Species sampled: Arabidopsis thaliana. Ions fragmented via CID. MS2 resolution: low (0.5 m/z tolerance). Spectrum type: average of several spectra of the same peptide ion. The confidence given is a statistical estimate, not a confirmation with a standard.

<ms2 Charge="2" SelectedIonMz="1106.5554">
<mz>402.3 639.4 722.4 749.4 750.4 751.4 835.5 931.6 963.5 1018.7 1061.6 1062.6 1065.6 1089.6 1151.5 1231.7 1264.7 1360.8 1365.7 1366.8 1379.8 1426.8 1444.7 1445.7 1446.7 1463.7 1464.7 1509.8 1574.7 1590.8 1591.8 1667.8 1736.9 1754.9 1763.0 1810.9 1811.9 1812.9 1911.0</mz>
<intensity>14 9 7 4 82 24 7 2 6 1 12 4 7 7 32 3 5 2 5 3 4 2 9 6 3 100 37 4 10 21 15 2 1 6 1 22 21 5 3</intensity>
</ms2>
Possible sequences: {"[iTRAQ4plex]-SAVGYQPTLSTEMGTLQER": 0.99}
Explained intensity: 59%; Bonds covered: 9 of 18; Protein's organism: Arabidopsis thaliana; Stretches of unproven order: S1-V3, G4-Y5, S10-T11, E12-M13, G14-T15, L16-R19
Peak identities: {"b_3": 402.3, "a_6": 722.4, "b_6": 750.4, "b_6 13C": 751.4, "b_8-NH3": 931.6, "y_8": 963.5, "b_9": 1061.6, "b_9 13C": 1062.6, "y_10": 1151.5, "b_11-H2O": 1231.7, "y_11": 1264.7, "b_12-H2O": 1360.8, "y_12": 1365.7, "y_12 13C": 1366.8, "y_13-H2O": 1444.7, "b_13": 1509.8, "y_14": 1590.8, "y_14 13C": 1591.8, "b_15": 1667.8, "y_15-NH3": 1736.9, "b_16-H2O": 1763.0, "y_16": 1810.9, "y_16 13C": 1811.9}